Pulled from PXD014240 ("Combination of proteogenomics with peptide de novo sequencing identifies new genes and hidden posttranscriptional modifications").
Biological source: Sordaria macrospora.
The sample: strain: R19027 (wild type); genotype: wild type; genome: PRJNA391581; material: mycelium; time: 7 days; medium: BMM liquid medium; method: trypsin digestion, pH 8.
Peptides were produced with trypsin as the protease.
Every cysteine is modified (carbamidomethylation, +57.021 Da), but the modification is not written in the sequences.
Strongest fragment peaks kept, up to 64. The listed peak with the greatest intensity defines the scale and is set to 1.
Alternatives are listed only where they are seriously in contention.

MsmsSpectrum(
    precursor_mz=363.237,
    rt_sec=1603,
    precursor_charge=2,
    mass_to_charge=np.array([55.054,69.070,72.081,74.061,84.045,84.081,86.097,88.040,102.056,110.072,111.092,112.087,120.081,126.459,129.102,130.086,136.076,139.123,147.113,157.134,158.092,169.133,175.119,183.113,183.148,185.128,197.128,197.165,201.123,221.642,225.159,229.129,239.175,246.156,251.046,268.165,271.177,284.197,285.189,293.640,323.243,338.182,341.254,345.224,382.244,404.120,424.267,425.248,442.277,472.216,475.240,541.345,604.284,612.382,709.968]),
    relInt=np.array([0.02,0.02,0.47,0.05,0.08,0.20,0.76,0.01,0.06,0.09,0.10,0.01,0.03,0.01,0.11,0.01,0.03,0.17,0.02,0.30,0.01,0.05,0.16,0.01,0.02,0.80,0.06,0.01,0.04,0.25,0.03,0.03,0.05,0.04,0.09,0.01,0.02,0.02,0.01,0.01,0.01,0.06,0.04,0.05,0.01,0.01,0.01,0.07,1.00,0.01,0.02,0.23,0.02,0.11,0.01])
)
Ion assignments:
ion	m/z
y4	442.277
b2	185.128
Imm-L/I	86.097
Imm-V	72.081
a2	157.134
y4(2+)	221.642
y5	541.345
y1	175.119
y6	612.382
y4-17	425.248
int. VP	197.128
int. VP-28	169.133
y3	345.224
y2	246.156
y2-17	229.129
y5(2+)	271.177
b3	284.197
Imm-R-17	112.087
int. AVP	268.165
y4-18	424.267
y1-17	158.092
First choice: IAVPVAR
P(correct): 95%
Other contenders: none in contention
Mods: none
Formula: C33H60N10O8
Theoretical neutral mass: 724.4596 Da
Cleavages seen: 6 of 6
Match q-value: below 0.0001